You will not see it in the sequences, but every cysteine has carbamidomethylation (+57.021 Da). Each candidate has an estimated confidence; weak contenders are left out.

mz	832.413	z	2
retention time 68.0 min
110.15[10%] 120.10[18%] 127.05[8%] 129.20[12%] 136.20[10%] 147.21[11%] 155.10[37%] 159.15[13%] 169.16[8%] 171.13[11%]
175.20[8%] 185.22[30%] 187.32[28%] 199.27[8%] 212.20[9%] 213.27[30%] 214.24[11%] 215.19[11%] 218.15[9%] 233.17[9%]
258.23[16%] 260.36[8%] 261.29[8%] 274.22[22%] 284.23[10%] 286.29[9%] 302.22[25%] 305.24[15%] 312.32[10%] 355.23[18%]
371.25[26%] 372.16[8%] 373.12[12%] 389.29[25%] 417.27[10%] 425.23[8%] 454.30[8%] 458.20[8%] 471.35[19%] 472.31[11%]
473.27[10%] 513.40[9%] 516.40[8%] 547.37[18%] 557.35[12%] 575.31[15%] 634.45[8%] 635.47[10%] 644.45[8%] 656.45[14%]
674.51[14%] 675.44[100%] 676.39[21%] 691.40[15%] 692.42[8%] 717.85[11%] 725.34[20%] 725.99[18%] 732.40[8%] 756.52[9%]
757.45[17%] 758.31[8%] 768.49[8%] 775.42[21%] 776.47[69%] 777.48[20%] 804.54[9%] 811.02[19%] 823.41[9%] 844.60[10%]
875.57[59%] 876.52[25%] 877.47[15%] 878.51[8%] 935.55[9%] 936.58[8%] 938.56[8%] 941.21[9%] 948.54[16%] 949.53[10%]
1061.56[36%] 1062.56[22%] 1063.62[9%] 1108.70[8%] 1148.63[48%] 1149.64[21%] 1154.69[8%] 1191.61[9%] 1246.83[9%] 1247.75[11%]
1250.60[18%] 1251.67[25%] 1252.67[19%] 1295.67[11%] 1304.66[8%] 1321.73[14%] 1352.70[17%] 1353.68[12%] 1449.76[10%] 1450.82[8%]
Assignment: DVPGFSWVTPCISAK, 99%
PTMs: only the fixed ones
Formula: C76H114N18O22S
Calculated monoisotopic mass: 1662.8076 Da
Explained intensity: 39%
Bond coverage: 11 of 14
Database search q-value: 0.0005
Protein: Arginase-1 (ARG1, P05089)
Location: 158-172
Organism: Homo sapiens
Observed mass: 1662.811 Da
Annotation:
m/z 120.10: immonium F
m/z 129.20: y1-H2O
m/z 147.21: y1
m/z 159.15: immonium W
m/z 215.19: b2
m/z 218.15: y2
m/z 284.23: a3
m/z 305.24: y3
m/z 312.32: b3
m/z 516.40: b5
m/z 575.31: a6
m/z 675.44: y6
m/z 676.39: y6 isotope
m/z 776.47: y7
m/z 777.48: y7 isotope
m/z 823.41: precursor-H2O++
m/z 875.57: y8
m/z 876.52: y8 isotope
m/z 1061.56: y9
m/z 1062.56: y9 isotope
m/z 1148.63: y10
m/z 1149.64: y10 isotope
m/z 1295.67: y11
m/z 1352.70: y12
m/z 1353.68: y12 isotope
m/z 1449.76: y13
m/z 1450.82: y13 isotope

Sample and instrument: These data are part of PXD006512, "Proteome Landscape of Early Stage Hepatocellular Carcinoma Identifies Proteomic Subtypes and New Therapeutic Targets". The biological material was derived from Homo sapiens. Proteins were subjected to digestion with trypsin. Spectra were recorded on Orbitrap Fusion using HCD fragmentation. MS2 resolution: low (0.5 m/z tolerance).